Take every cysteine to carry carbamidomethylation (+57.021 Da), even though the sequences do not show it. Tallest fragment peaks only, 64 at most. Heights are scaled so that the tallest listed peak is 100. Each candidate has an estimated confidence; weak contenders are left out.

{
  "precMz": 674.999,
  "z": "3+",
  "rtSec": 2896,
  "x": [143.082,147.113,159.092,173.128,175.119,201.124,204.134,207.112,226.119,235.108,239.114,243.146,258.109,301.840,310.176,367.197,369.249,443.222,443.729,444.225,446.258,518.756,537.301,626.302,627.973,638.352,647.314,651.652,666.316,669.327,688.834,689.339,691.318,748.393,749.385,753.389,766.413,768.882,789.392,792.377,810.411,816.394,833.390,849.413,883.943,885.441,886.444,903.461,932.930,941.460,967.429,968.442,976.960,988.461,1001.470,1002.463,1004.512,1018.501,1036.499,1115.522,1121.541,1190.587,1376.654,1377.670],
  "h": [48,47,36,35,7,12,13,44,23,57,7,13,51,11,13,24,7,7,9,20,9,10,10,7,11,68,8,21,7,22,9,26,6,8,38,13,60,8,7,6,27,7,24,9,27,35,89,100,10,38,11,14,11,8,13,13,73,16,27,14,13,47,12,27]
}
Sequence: AADFNKWWTHQTGLGYK
How sure: secure
Alternatives: none found
Modified residues: none
Theoretical neutral mass: 2021.9748 Da
Explained intensity: 58%
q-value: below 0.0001
From protein: Uncharacterized protein (SMACR_02840, A0A8S8ZV32)
Species: Sordaria macrospora
Measured neutral mass: 2021.975 Da
Annotation: 143.082 = b2, 147.113 = y1, 159.092 = immonium W, 239.114 = internal TH, 243.146 = internal NK, 258.109 = b3, 310.176 = y2, 367.197 = y3, 443.729 = y8-NH3++, 537.301 = y5, 638.352 = y6, 647.314 = b6, 669.327 = p-NH3+++, 688.834 = y11++, 748.393 = y7-H2O, 749.385 = y7-NH3, 766.413 = y7, 833.390 = b7, 885.441 = y8-H2O, 886.444 = y8-NH3, 903.461 = y8, 1001.470 = b8-H2O, 1002.463 = b8-NH3, 1004.512 = y9, 1190.587 = y10, 1376.654 = y11

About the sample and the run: The biological source of the sample is Sordaria macrospora. Experimental condition: strain: R19027 (wild type); genotype: wild type; genome: PRJNA391581; material: mycelium; time: 7 days; medium: BMM liquid medium; method: trypsin digestion, pH 8. Proteins were proteolysed with trypsin.